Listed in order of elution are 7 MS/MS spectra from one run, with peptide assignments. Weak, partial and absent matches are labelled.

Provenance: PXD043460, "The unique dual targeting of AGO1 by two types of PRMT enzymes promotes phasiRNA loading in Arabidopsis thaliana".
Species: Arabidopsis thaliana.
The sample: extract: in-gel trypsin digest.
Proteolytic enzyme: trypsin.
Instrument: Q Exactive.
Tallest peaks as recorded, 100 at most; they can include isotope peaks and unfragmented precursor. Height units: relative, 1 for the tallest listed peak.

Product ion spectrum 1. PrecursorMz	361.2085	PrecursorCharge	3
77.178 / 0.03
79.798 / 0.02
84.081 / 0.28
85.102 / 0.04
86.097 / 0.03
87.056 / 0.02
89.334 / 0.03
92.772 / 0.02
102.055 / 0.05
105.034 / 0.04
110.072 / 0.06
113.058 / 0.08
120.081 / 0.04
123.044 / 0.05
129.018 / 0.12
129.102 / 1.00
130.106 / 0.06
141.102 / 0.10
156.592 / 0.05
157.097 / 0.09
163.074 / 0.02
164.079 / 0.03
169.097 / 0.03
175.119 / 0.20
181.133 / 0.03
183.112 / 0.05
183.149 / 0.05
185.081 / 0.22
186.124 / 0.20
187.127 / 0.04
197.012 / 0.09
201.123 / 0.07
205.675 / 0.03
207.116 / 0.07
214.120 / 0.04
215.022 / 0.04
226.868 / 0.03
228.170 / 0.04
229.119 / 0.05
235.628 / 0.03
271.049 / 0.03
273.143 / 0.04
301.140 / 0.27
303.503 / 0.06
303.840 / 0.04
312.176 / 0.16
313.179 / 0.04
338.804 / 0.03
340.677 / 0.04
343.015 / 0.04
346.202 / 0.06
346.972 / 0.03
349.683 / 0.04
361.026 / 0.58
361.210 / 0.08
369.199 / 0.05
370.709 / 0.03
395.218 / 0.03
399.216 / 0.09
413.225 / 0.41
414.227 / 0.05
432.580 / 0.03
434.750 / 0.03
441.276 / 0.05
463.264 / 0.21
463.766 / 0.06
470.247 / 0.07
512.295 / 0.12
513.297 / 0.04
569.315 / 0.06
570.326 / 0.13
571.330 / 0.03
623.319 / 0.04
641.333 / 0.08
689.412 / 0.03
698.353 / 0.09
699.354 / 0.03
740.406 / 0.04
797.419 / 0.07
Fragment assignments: 129.10: a2+, 413.23: y3+, 84.08: K-NH3 immonium, 463.26: y7++, 175.12: y1+, 312.18: y2+, 570.33: b5+, 512.30: y4+, 698.35: y5+, 399.22: y6++, 157.10: b2+, 361.21: prec+++, 207.12: y3++, 201.12: int. VT, 797.42: y6+, 463.77: y7++ iso1, 130.11: a2+ iso1, 110.07: H immonium, 183.11: int. VT-H2O, 156.59: y2++, 414.23: y3+ iso1, 513.30: y4+ iso1, 340.68: y5-H2O++, 228.17: int. VK, 349.68: y5++, 313.18: y2+ iso1, 571.33: b5+ iso1, 395.22: y3-H2O+, 699.35: y5+ iso1
Possible identities:
* GVKVE(cam)VTHR 0.45
* GVK(cam)VEVTHR 0.25
Too few site-determining ions to place the modification firmly.

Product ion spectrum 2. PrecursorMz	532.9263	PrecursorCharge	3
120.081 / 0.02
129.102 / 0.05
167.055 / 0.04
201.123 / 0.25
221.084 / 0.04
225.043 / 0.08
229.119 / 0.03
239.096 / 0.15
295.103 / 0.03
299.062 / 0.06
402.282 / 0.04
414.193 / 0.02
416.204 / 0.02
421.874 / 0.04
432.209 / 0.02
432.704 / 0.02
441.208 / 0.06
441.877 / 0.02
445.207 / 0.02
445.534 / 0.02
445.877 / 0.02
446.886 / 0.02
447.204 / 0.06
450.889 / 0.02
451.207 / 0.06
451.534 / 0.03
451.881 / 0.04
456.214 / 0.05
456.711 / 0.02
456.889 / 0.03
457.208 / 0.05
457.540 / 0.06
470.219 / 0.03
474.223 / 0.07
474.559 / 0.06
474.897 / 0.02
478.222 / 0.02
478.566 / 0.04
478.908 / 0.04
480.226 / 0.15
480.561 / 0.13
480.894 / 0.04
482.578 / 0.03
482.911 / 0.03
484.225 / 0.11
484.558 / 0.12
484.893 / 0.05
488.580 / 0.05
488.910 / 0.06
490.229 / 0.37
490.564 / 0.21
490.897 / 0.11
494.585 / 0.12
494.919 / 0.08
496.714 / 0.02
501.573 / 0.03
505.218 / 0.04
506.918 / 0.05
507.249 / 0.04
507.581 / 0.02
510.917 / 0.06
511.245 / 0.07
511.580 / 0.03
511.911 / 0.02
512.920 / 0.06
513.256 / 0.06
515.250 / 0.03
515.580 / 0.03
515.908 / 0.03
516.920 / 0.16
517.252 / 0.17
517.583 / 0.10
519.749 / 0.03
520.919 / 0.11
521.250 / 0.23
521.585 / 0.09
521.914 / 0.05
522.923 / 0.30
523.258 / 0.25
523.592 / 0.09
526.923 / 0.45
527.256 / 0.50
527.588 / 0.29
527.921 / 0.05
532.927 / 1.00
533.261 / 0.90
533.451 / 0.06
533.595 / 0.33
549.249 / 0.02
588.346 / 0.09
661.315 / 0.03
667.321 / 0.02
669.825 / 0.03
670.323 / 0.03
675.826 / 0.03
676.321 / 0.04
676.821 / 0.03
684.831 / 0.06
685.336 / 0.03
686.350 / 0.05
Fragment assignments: -
Possible identities: no peptide assigned

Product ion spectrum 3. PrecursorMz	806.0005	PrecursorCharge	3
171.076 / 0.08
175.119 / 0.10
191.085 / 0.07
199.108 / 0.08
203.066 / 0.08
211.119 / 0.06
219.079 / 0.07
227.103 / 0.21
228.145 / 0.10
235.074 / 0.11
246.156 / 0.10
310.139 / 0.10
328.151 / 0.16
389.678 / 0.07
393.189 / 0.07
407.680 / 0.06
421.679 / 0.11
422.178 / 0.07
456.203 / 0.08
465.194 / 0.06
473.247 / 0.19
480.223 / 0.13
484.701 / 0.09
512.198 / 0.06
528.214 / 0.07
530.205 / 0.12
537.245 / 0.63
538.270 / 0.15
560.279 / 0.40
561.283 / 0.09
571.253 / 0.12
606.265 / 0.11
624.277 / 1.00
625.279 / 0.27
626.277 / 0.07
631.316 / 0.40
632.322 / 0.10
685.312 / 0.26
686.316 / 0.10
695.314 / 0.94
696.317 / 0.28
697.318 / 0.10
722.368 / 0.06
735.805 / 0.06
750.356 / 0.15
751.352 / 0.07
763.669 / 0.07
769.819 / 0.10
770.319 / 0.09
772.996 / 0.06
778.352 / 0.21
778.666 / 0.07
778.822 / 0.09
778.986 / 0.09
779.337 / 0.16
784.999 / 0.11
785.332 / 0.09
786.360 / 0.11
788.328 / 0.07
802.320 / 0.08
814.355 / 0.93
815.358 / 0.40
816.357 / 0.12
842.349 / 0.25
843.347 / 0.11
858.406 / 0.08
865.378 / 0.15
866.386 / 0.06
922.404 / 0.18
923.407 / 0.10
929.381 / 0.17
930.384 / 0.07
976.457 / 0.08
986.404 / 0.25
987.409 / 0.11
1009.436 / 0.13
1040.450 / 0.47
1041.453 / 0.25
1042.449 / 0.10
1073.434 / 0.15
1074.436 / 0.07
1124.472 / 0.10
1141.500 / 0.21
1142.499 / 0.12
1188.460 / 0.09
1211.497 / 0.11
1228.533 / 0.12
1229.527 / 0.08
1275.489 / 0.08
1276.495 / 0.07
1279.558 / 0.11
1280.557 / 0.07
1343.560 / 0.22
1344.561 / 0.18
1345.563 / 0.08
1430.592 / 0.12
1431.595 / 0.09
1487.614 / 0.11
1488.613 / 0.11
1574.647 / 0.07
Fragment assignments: 814.36: b6+, 1040.45: b8+, 815.36: b6+ iso1, 685.31: b5+, 1041.45: b8+ iso1, 842.35: y8+, 986.40: y10+, 1343.56: b11+, 227.10: int. EP, 1141.50: b9+, 1344.56: b11+ iso1, 929.38: y9+, 328.15: int. PET, 750.36: b6-CH4SO+, 1073.43: y11+, 1142.50: b9+ iso1, 816.36: b6+ iso2, 571.25: b9++, 1430.59: b12+, 530.21: int. PETSD, 1228.53: b10+, 843.35: y8+ iso1, 421.68: y8++, 235.07: int. M(diox)A, 1488.61: b13+ iso1, 786.36: a6+, 1211.50: b10-NH3+, 1279.56: b11-CH4SO+, 987.41: y10+ iso1, 1487.61: b13+, 1124.47: b9-NH3+, 1042.45: b8+ iso2, 175.12: y1+, 228.15: b2+, 310.14: int. PET-H2O, 246.16: y2+, 686.32: b5+ iso1, 1431.60: b12+ iso1, 484.70: y10-H2O++, 778.82: b14-H2O++, 1188.46: y12+, 1229.53: b10+ iso1, 456.20: b7++, 203.07: int. SD, 1275.49: y13+, 976.46: b8-CH4SO+, 199.11: int. EP-CO, 1345.56: b11+ iso2, 191.09: int. SM-CO, 1280.56: b11-CH4SO+ iso1, 1074.44: y11+ iso1, 1276.50: y13+ iso1, 219.08: int. SM, 1574.65: b14+, 930.38: y9+ iso1, 422.18: y8++ iso1, 528.21: y11-H2O++, 211.12: b2-NH3+, 407.68: b6++, 465.19: y9++
Possible identities:
* ARFYM(ox)EPETSDSGSM(diox)ASGSMAR 0.45
* ARFYM(ox)EPETSDSGSMASGSM(diox)AR 0.40
Too few site-determining ions to place the modification firmly.

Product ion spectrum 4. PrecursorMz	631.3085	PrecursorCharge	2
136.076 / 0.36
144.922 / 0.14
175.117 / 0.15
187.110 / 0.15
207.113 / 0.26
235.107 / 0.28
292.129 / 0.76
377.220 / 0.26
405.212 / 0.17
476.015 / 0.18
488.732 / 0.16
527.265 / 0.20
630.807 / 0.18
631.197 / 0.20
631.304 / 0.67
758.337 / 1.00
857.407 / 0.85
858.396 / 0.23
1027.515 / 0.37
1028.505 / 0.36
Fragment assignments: 758.34: y6+, 857.41: y7+, 292.13: b3+, 631.30: prec++, 1027.52: y9+, 136.08: Y immonium, 235.11: b2+, 207.11: a2+, 377.22: a4+, 527.27: y4+, 405.21: b4+, 175.12: y1+
Possible identities:
* YAGLVC(cam)AQAH(ox)R 0.70

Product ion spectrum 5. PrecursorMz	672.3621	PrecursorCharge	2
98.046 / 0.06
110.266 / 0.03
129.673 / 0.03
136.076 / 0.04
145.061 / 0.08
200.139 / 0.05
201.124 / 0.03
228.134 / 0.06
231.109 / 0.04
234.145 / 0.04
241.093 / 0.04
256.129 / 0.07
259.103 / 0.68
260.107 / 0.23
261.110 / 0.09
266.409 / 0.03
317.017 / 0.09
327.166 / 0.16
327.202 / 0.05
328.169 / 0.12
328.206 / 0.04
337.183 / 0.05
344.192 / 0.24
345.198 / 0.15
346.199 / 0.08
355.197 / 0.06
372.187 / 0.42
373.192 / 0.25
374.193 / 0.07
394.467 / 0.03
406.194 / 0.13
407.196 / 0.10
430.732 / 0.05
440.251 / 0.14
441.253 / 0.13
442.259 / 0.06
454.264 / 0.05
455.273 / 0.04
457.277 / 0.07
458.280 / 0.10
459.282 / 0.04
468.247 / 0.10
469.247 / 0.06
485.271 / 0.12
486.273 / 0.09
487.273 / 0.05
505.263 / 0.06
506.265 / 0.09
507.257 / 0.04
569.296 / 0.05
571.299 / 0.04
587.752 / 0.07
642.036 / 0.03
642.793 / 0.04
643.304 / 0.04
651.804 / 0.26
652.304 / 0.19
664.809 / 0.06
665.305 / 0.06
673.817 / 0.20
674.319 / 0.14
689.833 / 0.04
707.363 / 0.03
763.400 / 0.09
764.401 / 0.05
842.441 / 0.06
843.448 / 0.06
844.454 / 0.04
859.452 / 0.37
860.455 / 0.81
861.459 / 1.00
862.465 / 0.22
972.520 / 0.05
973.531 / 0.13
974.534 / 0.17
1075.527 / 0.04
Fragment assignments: 259.10: b3+, 372.19: b4+, 859.45: y8+, 344.19: a4+, 260.11: b3+ iso1, 406.19: y3+, 485.27: b5+, 468.25: b5-NH3+, 261.11: b3+ iso2, 145.06: b2+, 457.28: a5+, 256.13: int. PGT, 355.20: int. PGTV, 469.25: b5-NH3+ iso1, 505.26: y4+, 454.26: int. PGTVV, 231.11: a3+, 234.15: y2+, 241.09: b3-H2O+
Possible identities:
* SGNILPGTVVD(cam)SK 0.90

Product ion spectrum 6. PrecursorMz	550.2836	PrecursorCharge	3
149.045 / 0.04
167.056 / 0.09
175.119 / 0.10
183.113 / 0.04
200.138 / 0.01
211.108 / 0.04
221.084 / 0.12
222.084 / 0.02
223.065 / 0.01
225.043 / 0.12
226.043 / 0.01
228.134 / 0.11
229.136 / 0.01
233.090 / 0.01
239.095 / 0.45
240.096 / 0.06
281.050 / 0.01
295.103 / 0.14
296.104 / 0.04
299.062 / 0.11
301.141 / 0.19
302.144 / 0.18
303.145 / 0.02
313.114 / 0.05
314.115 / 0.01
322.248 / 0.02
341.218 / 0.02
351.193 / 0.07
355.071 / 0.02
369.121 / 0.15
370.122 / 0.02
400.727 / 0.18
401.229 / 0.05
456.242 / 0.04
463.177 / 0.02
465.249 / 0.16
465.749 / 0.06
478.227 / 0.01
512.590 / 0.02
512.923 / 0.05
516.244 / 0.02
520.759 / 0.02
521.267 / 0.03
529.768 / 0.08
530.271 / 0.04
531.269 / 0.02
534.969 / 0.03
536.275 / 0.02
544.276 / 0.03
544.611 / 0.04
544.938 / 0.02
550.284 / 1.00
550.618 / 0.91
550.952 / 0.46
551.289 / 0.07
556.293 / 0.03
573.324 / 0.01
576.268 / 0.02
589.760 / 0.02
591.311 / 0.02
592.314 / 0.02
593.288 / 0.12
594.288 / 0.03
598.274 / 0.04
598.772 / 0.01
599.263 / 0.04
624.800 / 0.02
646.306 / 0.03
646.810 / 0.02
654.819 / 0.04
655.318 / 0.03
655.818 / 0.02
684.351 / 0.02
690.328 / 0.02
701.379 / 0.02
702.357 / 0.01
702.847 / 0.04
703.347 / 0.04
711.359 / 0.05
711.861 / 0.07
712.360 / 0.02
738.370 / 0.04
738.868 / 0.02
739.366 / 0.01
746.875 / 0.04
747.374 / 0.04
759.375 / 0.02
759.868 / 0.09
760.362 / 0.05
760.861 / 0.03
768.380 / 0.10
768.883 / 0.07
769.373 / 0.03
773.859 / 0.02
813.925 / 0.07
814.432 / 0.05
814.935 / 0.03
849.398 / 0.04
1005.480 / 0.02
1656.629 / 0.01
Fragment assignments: 550.28: prec+++, 550.62: prec+++ iso1, 550.95: prec+++ iso2, 400.73: y8++, 465.25: y9++, 228.13: b2+, 175.12: y1+, 768.38: y14++, 759.87: y14-NH3++, 529.77: y10++, 551.29: prec+++ iso3, 768.88: y14++ iso1, 351.19: y7++, 711.86: y13++ iso1, 465.75: y9++ iso1, 711.36: y13++, 401.23: y8++ iso1, 544.61: prec-NH3+++, 849.40: b7+, 598.27: y11++, 703.35: y13-NH3++ iso1, 654.82: y12++, 530.27: y10++ iso1, 702.85: y13-NH3++, 211.11: b2-NH3+, 456.24: y9-H2O++, 556.29: y5-NH3+, 646.31: y12-NH3++, 655.32: y12++ iso1, 544.28: prec-H2O+++, 520.76: y10-H2O++, 341.22: b3+, 591.31: b5+, 589.76: y11-NH3++, 701.38: y7+, 1005.48: b9+, 712.36: y13++ iso2, 512.59: y14+++, 646.81: y12-NH3++ iso1, 655.82: y12++ iso2, 759.38: y14-H2O++, 684.35: y7-NH3+, 229.14: b2+ iso1, 598.77: y11++ iso1, 573.32: y5+, 478.23: int. NLLD(na), 200.14: a2+
Possible identities:
* INLLDEEVGAGGQRR and a sodium ion in place of a proton (+21.982 Da), position not fixed by the fragments 0.90

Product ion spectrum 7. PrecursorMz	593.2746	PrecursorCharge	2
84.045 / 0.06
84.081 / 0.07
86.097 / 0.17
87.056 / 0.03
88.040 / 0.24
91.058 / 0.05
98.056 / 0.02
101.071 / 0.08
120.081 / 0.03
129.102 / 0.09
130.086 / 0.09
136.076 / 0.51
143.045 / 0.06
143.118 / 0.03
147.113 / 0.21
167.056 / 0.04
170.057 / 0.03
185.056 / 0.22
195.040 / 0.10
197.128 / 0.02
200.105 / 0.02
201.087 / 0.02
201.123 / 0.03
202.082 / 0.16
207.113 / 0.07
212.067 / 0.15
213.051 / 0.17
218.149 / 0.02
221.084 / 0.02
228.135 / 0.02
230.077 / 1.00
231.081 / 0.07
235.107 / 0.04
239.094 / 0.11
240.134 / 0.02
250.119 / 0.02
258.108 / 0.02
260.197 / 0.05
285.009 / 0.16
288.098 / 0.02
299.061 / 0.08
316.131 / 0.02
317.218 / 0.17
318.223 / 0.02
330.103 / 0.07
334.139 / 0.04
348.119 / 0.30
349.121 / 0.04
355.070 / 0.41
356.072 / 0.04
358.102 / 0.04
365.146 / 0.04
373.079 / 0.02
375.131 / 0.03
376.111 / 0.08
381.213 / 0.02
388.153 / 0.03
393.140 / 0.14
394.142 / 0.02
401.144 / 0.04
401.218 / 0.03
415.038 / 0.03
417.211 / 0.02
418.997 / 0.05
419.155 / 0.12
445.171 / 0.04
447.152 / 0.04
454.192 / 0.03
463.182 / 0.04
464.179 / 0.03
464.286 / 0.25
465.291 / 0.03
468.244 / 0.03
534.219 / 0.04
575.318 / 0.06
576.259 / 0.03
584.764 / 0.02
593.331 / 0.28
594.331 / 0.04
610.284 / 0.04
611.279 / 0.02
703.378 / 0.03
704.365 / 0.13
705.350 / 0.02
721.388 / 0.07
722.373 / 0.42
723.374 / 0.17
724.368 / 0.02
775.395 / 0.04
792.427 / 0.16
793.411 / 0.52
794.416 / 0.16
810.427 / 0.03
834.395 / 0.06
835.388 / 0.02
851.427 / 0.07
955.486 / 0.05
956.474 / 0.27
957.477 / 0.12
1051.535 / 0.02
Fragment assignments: 230.08: b2+, 793.41: y7+, 136.08: Y immonium, 722.37: y6+, 956.47: y8+, 464.29: y4+, 88.04: a1+, 147.11: y1+, 213.05: b2-NH3+, 317.22: y3+, 86.10: L/I immonium, 723.37: y6+ iso1, 202.08: a2+, 794.42: y7+ iso1, 212.07: b2-H2O+, 393.14: b3+, 704.37: y6-H2O+, 957.48: y8+ iso1, 129.10: y1-H2O+, 130.09: y1-NH3+, 376.11: b3-NH3+, 231.08: b2+ iso1, 207.11: int. YA-CO, 84.08: K-NH3 immonium, 84.05: E-H2O immonium, 575.32: y5-H2O+, 260.20: y2+, 775.40: y7-H2O+, 365.15: a3+, 334.14: int. EFG, 463.18: int. Q(deam)EFG, 235.11: int. YA, 447.15: b4-NH3+, 464.18: b4+, 465.29: y4+ iso1, 120.08: F immonium, 87.06: N immonium, 375.13: b3-H2O+, 705.35: y6-NH3+, 316.13: int. EFG-H2O, 584.76: prec-NH3++, 394.14: b3+ iso1, 201.09: int. AQ(deam), 318.22: y3+ iso1
Possible identities:
* DNYAQ(deam)EFGIK 0.98